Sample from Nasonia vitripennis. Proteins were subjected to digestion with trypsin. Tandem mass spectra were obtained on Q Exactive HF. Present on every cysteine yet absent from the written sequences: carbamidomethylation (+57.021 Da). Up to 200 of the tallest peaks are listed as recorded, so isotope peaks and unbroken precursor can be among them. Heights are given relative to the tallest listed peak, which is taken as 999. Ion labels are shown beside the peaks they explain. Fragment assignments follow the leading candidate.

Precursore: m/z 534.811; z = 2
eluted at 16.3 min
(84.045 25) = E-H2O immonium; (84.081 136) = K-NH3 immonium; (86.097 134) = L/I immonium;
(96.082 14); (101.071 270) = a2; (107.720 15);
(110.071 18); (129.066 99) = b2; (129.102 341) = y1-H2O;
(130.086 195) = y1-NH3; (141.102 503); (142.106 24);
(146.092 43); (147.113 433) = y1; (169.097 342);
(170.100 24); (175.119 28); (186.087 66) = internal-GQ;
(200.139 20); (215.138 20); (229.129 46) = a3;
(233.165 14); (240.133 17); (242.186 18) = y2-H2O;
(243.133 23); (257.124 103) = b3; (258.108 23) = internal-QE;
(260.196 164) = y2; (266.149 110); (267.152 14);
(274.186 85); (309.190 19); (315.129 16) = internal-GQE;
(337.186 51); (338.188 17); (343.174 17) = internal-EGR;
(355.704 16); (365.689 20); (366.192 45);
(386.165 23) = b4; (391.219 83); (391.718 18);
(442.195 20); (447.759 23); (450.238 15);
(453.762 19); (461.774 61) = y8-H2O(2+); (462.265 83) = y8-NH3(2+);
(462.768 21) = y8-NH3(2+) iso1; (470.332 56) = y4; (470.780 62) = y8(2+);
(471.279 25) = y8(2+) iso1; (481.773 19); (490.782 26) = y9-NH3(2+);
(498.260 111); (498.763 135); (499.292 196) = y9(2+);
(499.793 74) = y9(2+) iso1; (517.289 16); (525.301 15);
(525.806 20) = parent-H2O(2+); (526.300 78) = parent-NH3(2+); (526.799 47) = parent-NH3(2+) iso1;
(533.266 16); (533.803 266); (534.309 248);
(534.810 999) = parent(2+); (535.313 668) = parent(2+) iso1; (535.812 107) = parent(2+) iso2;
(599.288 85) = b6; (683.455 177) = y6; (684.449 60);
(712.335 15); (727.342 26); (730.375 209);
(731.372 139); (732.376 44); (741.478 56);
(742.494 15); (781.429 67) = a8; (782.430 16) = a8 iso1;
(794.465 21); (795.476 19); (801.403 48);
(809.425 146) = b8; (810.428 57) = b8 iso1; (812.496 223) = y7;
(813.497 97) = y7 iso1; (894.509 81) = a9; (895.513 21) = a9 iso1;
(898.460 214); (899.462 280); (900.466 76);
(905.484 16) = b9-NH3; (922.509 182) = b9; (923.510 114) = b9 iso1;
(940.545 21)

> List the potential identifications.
{"AGQEGRPILK": 0.99}
Probable second peptide in the scan: APPAPAASDAAK, charge 2, m/z 533.78; its peaks: b2 (169.097), b3 (266.149), b4 (337.186), y8 (730.375), y9 (801.403), y10 (898.460)